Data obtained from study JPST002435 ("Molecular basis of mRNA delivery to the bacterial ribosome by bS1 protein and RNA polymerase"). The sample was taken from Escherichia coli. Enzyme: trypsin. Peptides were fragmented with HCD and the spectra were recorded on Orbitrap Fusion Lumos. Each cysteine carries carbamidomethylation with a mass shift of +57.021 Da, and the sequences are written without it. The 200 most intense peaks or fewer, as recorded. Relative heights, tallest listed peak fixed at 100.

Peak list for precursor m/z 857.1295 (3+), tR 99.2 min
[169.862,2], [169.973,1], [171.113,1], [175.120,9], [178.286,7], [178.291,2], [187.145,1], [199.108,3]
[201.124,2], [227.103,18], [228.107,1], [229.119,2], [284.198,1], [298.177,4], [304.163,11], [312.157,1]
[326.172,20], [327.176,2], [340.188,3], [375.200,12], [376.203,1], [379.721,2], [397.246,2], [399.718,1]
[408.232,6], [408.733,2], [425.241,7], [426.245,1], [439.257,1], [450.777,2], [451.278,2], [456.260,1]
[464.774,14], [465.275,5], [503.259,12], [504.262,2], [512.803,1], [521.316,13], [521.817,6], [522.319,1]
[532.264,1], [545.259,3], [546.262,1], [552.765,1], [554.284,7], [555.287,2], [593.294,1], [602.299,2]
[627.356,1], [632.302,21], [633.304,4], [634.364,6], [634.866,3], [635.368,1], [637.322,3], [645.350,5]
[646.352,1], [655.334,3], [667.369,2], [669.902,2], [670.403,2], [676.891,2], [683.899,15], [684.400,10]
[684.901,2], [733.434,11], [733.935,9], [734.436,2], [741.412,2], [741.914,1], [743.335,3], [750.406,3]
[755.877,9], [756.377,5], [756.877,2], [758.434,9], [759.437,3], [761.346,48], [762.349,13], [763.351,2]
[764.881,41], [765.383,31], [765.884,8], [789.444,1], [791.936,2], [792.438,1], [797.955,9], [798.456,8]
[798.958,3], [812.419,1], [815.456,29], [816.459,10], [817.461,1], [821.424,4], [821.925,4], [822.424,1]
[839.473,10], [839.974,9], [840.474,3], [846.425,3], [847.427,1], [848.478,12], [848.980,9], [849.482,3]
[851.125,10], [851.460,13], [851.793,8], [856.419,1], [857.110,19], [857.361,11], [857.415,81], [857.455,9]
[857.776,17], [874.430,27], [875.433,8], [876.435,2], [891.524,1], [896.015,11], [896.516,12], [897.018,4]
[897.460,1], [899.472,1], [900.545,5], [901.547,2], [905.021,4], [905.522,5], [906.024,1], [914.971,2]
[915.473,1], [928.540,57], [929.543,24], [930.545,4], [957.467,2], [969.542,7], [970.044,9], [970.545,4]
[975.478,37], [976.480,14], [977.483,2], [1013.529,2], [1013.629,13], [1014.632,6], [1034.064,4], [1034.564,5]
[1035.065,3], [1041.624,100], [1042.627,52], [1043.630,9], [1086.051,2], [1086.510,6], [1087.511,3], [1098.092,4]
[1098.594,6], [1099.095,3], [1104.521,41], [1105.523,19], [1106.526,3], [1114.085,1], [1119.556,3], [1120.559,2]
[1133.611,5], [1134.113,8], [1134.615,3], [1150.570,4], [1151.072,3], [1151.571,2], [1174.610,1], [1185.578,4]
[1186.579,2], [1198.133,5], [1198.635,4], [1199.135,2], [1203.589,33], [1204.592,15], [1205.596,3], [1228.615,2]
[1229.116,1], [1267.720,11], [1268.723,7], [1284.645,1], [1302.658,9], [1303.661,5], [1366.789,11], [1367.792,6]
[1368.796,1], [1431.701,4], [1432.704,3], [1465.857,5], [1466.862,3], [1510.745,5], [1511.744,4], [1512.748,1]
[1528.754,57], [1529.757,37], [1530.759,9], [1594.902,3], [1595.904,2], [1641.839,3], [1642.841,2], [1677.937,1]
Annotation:
171.11: int. LG
175.12: y_1
199.11: int. PE-CO
201.12: int. EV-CO
227.10: int. PE
228.11: int. PE 13C
229.12: int. EV
284.20: int. LLG
304.16: y_2
326.17: int. PEV
327.18: int. PEV 13C
340.19: int. LPE
375.20: y_3
376.20: y_3 13C
379.72: b_6++
399.72: b_7-NH3++
408.23: b_7++
408.73: b_7++ 13C
425.24: int. PEVV
426.25: int. PEVV 13C
439.26: int. LPEV
456.26: b_8-NH3++
464.77: b_8++
465.28: b_8++ 13C
503.26: y_4
504.26: y_4 13C
512.80: b_9-NH3++
521.32: b_9++
521.82: b_9++ 13C
522.32: b_9++ 13C2
532.26: b_4
552.77: y_9++
554.28: int. PEVVE
555.29: int. PEVVE 13C
593.29: y_10-H2O++
602.30: y_10++
632.30: y_5
633.30: y_5 13C
634.36: b_11++
634.87: b_11++ 13C
635.37: b_11++ 13C2
645.35: b_5
646.35: b_5 13C
655.33: int. PEVVET
683.90: b_12++
684.40: b_12++ 13C
684.90: b_12++ 13C2
733.43: b_13++
733.94: b_13++ 13C
734.44: b_13++ 13C2
741.41: b_6-NH3
743.34: y_6-H2O
755.88: y_13-H2O++
756.38: y_13-H2O++ 13C
756.88: y_13-H2O++ 13C2
758.43: b_6
759.44: b_6 13C
761.35: y_6
762.35: y_6 13C
763.35: y_6 13C2
764.88: y_13++
765.38: y_13++ 13C
765.88: y_13++ 13C2
789.44: b_14-NH3++
797.96: b_14++
798.46: b_14++ 13C
798.96: b_14++ 13C2
812.42: y_14-H2O++
815.46: b_7
816.46: b_7 13C
817.46: b_7 13C2
821.42: y_14++
821.93: y_14++ 13C
822.42: y_14++ 13C2
839.47: b_15-H2O++
839.97: b_15-H2O++ 13C
840.47: b_15-H2O++ 13C2
848.48: b_15++
848.98: b_15++ 13C
849.48: b_15++ 13C2
851.13: p-H2O+++
851.46: p-H2O+++ 13C
851.79: p-H2O+++ 13C2
874.43: y_7
875.43: y_7 13C
876.44: y_7 13C2
896.02: b_16-H2O++
896.52: b_16-H2O++ 13C
897.02: b_16-H2O++ 13C2
900.55: a_8
901.55: a_8 13C
905.02: b_16++
905.52: b_16++ 13C
906.02: b_16++ 13C2
928.54: b_8
929.54: b_8 13C
930.55: b_8 13C2
957.47: y_8-H2O
969.54: b_17++
970.04: b_17++ 13C
970.55: b_17++ 13C2
975.48: y_8
976.48: y_8 13C
977.48: y_8 13C2
1013.63: a_9
1014.63: a_9 13C
1034.06: b_18++
1034.56: b_18++ 13C
1035.07: b_18++ 13C2
1041.62: b_9
1042.63: b_9 13C
1043.63: b_9 13C2
1086.51: y_9-H2O
1087.51: y_9-H2O 13C
1098.09: b_19++
1098.59: b_19++ 13C
1099.10: b_19++ 13C2
1104.52: y_9
1105.52: y_9 13C
1106.53: y_9 13C2
1133.61: b_20++
1134.11: b_20++ 13C
1134.62: b_20++ 13C2
1185.58: y_10-H2O
1186.58: y_10-H2O 13C
1198.13: b_21++
1198.64: b_21++ 13C
1199.14: b_21++ 13C2
1203.59: y_10
1204.59: y_10 13C
1205.60: y_10 13C2
1267.72: b_11
1268.72: b_11 13C
1284.65: y_11-H2O
1302.66: y_11
1303.66: y_11 13C
1366.79: b_12
1367.79: b_12 13C
1368.80: b_12 13C2
1431.70: y_12
1432.70: y_12 13C
1465.86: b_13
1466.86: b_13 13C
1510.75: y_13-H2O
1511.74: y_13-H2O 13C
1512.75: y_13-H2O 13C2
1528.75: y_13
1529.76: y_13 13C
1530.76: y_13 13C2
1594.90: b_14
1595.90: b_14 13C
1641.84: y_14
1642.84: y_14 13C
1677.94: b_15-H2O
Candidate peptides:
1. RNFNLLGLLPEVVETIEEQAER (prob. 99%)
Modified residues: none; Calculated monoisotopic mass: 2568.3548 Da; Precursor mass error: +4.6 ppm; Backbone bonds with an ion: 18 of 21; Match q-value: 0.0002; Protein: NAD-dependent malic enzyme (maeA, Q8XAS9); Protein positions: 38-59; Neutral mass: 2568.367 Da; Residues the ladder does not order: R1-N4